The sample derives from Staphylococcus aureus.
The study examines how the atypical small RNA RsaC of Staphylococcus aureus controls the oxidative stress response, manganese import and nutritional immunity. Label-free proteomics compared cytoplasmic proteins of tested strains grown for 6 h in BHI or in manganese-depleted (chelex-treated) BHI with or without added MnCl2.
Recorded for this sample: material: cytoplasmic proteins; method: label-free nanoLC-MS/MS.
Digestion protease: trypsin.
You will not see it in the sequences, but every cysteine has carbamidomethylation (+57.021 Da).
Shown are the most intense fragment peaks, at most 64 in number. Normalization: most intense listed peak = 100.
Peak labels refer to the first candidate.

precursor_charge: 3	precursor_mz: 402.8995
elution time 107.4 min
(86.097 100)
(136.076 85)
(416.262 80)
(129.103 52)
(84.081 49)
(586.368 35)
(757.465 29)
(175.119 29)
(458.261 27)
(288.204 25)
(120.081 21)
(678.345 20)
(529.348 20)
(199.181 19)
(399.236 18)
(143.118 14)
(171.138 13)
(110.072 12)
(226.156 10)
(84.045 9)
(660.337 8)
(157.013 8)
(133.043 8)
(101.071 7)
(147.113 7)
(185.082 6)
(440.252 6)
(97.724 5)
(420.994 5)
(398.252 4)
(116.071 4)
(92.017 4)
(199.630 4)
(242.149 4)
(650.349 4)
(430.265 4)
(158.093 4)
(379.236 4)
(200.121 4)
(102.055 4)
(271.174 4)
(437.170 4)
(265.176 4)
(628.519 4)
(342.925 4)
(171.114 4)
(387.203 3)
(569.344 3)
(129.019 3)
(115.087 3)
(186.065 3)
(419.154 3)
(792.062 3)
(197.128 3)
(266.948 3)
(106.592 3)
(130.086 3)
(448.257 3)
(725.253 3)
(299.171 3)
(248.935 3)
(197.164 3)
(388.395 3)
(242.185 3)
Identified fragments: {"y1 +R": 175.119, "y2 +L": 288.204, "y3 +Q": 416.262, "y4 +L": 529.348, "y4^2+": 265.176, "y5 +G": 586.368, "b2 +KL": 242.185, "b4 +SE": 458.261, "b6 +YG": 678.345, "y1-NH3": 158.093, "y2-NH3": 271.174, "y3-H2O": 398.252, "y3-NH3": 399.236, "y3-NH3^2+": 200.121, "y5-NH3": 569.344, "b4-H2O": 440.252, "b6-H2O": 660.337, "a4": 430.265, "a6": 650.349, "internal-GL-CO": 143.118, "internal-GL": 171.114, "internal-LQ": 242.149, "internal-GLQ": 299.171, "internal-SEYG": 437.170, "imm(E-H2O)": 84.045, "imm(K-NH3)": 84.081, "imm(L/I)": 86.097, "imm(Q)": 101.071, "imm(E)": 102.055, "imm(Y)": 136.076}
Call: KLSEYGLQLR
Conf.: very high
Calculated mass: 1205.6768 Da; Precursor error: -0.1 ppm; Explained intensity: 69%; Backbone bonds with an ion: 7 of 9; Protein's organism: Staphylococcus aureus